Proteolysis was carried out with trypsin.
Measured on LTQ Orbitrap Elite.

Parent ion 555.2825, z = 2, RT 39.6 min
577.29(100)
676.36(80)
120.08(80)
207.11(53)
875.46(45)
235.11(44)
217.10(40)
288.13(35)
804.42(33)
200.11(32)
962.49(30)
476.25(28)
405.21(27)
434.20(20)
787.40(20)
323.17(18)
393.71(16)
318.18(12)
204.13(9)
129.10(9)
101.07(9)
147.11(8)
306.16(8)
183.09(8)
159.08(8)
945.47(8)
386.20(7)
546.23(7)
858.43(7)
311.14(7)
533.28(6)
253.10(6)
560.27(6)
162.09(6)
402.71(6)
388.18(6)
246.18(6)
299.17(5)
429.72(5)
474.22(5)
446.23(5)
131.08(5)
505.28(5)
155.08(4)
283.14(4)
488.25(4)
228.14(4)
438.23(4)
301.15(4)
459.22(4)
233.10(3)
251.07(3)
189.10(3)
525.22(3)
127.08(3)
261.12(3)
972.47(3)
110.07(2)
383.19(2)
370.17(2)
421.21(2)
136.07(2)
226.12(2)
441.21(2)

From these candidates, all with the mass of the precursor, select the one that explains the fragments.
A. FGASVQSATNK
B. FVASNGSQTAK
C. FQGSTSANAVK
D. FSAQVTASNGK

D, namely FSAQVTASNGK. b and y ions that find a matching peak: 2 for A, 4 for B, 3 for C and 15 for D.

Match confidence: almost certain
Assigned peaks: 147.11 -> y1, 204.13 -> y2, 318.18 -> y3, 405.21 -> y4, 476.25 -> y5, 577.29 -> y6, 676.36 -> y7, 804.42 -> y8, 402.71 -> y8++, 875.46 -> y9, 438.23 -> y9++, 962.49 -> y10, 235.11 -> b2, 434.20 -> b4, 533.28 -> b5, 388.18 -> y4-NH3, 459.22 -> y5-NH3, 560.27 -> y6-NH3, 787.40 -> y8-NH3, 393.71 -> y8-H2O++, 858.43 -> y9-NH3, 429.72 -> y9-NH3++, 945.47 -> y10-NH3, 217.10 -> b2-H2O, 207.11 -> a2, 505.28 -> a5, 228.14 -> int QV, 299.17 -> int AQV, 101.07 -> imm. Q, 120.08 -> imm. F